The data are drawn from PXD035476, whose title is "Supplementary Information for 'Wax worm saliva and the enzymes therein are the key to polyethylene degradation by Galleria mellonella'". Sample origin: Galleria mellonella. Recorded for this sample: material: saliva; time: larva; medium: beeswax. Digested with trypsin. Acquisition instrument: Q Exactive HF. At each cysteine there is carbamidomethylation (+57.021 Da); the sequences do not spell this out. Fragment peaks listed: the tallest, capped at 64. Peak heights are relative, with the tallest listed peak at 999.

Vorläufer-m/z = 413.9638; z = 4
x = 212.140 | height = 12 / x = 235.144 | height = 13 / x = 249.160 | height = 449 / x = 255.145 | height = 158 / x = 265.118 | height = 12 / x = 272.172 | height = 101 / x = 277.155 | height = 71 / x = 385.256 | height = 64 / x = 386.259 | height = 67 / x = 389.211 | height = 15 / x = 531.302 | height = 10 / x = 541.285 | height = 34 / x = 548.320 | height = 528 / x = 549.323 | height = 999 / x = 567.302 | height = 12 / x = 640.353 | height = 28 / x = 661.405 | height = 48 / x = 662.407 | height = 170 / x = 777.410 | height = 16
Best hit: VYEGAGWLHVGAHTR [90%]
Mods: none | Theoretical neutral mass: 1651.8219 Da | Precursor error: +2.5 ppm | Matched intensity: 4% | Bonds covered: 4 of 14 | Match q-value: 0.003 | Residues whose order the peaks leave open: V1-A5, G6-L8, G11-R15
Labelled peaks:
x = 212.140 | height = 12 | annotation = n/a / x = 235.144 | height = 13 | annotation = a2 / x = 249.160 | height = 449 | annotation = n/a / x = 255.145 | height = 158 | annotation = n/a / x = 265.118 | height = 12 | annotation = n/a / x = 272.172 | height = 101 | annotation = n/a / x = 277.155 | height = 71 | annotation = n/a / x = 385.256 | height = 64 | annotation = n/a / x = 386.259 | height = 67 | annotation = n/a / x = 389.211 | height = 15 | annotation = y7^2 / x = 531.302 | height = 10 | annotation = n/a / x = 541.285 | height = 34 | annotation = y5 / x = 548.320 | height = 528 | annotation = n/a / x = 549.323 | height = 999 | annotation = n/a / x = 567.302 | height = 12 | annotation = y10^2 / x = 640.353 | height = 28 | annotation = y6 / x = 661.405 | height = 48 | annotation = n/a / x = 662.407 | height = 170 | annotation = n/a / x = 777.410 | height = 16 | annotation = y7